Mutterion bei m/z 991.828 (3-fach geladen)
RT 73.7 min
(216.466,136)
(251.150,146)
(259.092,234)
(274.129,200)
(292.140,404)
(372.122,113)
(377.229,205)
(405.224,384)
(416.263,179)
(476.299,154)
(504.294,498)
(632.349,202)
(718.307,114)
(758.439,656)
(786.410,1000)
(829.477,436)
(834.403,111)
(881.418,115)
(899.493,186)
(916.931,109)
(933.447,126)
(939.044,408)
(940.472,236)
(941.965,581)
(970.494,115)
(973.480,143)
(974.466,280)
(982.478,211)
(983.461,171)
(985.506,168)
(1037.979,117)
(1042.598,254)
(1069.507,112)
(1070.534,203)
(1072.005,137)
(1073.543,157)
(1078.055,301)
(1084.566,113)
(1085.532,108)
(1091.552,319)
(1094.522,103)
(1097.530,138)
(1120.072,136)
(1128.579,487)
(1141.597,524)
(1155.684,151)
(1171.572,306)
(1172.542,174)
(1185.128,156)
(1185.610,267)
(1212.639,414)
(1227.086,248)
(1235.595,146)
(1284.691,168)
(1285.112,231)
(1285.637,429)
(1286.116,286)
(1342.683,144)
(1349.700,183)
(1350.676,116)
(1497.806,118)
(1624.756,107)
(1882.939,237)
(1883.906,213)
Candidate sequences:
1) GPHLVQSDGTVPFW[+31.9898]AHAGNAIPSADQIR, very low, 35%
Observed mass: 2972.462 Da
Peak labels: 416.263 -> y3; 786.410 -> y7; 899.493 -> y8; 1084.566 -> y10; 1141.597 -> y11; 1212.639 -> y12; 1349.700 -> y13; 1882.939 -> y17; 941.965 -> y17(2+); 1070.534 -> y20(2+); 1171.572 -> y22(2+); 1235.595 -> y23(2+); 1285.112 -> y24(2+); 940.472 -> y26(3+); 292.140 -> b3; 405.224 -> b4; 504.294 -> b5; 632.349 -> b6; 834.403 -> b8; 1091.552 -> b11; 1624.756 -> b15; 881.418 -> b16(2+); 916.931 -> b17(2+); 1037.979 -> b20(2+); 1094.522 -> b21(2+); 933.447 -> y17-17(2+); 982.478 -> y18-18(2+); 1227.086 -> y23-17(2+); 274.129 -> b3-18; 974.466 -> b10-18; 1073.543 -> b11-18; 1085.532 -> b21-18(2+); 377.229 -> a4; 476.299 -> a5; 251.150 -> int. HL

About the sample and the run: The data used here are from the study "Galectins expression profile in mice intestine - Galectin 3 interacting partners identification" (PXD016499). The sample was obtained from Mus musculus. Conditions of this sample: strain: C57BL/6; material: jejunum enterocytes. The proteins had been digested by trypsin. MS/MS fragmentation: HCD.